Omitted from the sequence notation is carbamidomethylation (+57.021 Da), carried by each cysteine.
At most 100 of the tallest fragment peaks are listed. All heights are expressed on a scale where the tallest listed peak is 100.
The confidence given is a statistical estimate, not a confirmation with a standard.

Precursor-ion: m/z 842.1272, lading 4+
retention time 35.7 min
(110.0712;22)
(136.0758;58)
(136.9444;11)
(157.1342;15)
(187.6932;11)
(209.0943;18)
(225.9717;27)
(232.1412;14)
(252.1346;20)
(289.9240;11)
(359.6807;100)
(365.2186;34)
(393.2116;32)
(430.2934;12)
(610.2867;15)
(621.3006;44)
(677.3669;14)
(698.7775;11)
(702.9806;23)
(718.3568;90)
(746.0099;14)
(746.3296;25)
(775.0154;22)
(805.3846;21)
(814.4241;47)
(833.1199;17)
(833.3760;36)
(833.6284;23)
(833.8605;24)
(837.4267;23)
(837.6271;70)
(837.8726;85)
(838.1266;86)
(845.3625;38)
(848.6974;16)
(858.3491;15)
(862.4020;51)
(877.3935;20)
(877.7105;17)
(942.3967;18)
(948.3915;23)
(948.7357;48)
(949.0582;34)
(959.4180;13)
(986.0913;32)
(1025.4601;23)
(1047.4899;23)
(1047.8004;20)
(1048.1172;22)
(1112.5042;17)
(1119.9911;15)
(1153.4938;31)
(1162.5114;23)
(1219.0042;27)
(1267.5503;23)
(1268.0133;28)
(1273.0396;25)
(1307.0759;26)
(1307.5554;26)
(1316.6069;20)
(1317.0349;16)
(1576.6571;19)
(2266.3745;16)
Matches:
- QPALLGDHPPEYGGGYHGYDESYGSPPYEGR - 0.90
Modifications: none | Calculated monoisotopic mass: 3364.4697 Da | Error: +3.0 ppm | Intensity explained: 54% | Backbone bonds with an ion: 12 of 30 | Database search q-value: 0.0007 | Order not fixed by the main ion series: Q1-L4, G6-H8, P10-H17, G18-E21, P27-E29, G30-R31
Assignments: 359.6807 (y6(2+)) | 718.3568 (y6) | 838.1266 (precursor-NH3(4+) isotope) | 837.8726 (precursor-NH3(4+)) | 837.6271 (precursor-H2O(4+)) | 136.0758 (imm. Y) | 862.4020 (y8) | 814.4241 (b8-H2O) | 621.3006 (y5) | 845.3625 (y23(3+)) | 986.0913 (y27(3+)) | 393.2116 (b4-NH3) | 1219.0042 (y22(2+)) | 1025.4601 (y9) | 1267.5503 (y23(2+)) | 1162.5114 (b22-NH3(2+)) | 948.3915 (y26(3+)) | 110.0712 (imm. H) | 805.3846 (y7) | 1576.6571 (y14) | 209.0943 (b2-NH3) | 1112.5042 (y10) | 677.3669 (b7-H2O) | 232.1412 (y2)

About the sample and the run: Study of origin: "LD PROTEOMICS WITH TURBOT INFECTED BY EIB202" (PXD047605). In terms of species, the sample is from Scophthalmus maximus. Sample conditions: material: liver lipid droplets; time: 48 hours post-injection; treatment: PBS injection (control). Protein digestion was performed with trypsin. The instrument in this experiment was Q Exactive HF; ions were fragmented by HCD.